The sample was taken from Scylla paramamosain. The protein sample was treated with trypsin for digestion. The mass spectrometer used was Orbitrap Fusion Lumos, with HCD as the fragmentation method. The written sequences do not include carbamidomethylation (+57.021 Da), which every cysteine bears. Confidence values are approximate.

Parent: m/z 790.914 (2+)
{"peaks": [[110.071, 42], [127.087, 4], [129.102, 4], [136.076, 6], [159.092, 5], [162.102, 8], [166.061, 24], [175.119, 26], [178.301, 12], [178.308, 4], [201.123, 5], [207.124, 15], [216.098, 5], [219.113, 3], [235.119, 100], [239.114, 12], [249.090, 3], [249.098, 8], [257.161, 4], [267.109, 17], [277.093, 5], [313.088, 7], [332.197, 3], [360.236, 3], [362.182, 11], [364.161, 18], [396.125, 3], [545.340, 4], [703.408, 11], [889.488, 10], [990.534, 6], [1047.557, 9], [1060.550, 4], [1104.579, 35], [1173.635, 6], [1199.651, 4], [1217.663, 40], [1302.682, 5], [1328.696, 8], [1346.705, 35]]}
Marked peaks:
- 110.07: imm. H
- 159.09: imm. W
- 175.12: y(1)
- 207.12: a(2)
- 216.10: internal GGT
- 235.12: b(2)
- 239.11: internal HE-28
- 249.10: internal HE-18
- 257.16: y(2)-17
- 267.11: internal HE
- 364.16: b(3)
- 545.34: y(5)
- 703.41: y(7)
- 889.49: y(8)
- 990.53: y(9)
- 1047.56: y(10)
- 1104.58: y(11)
- 1199.65: y(12)-18
- 1217.66: y(12)
- 1328.70: y(13)-18
- 1346.71: y(13)
Ranking:
* PHELGGTWGTGTIVR - 99%
Modifications: none
Elemental formula: C70H109N21O21
Bonds covered: 9 of 14
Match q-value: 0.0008
Source protein: Chitin-binding type-4 domain-containing protein (O3P69_002488, A0AAW0UNA1)
Residues: 73-87
Organism: Scylla paramamosain
Observed mass: 1579.813 Da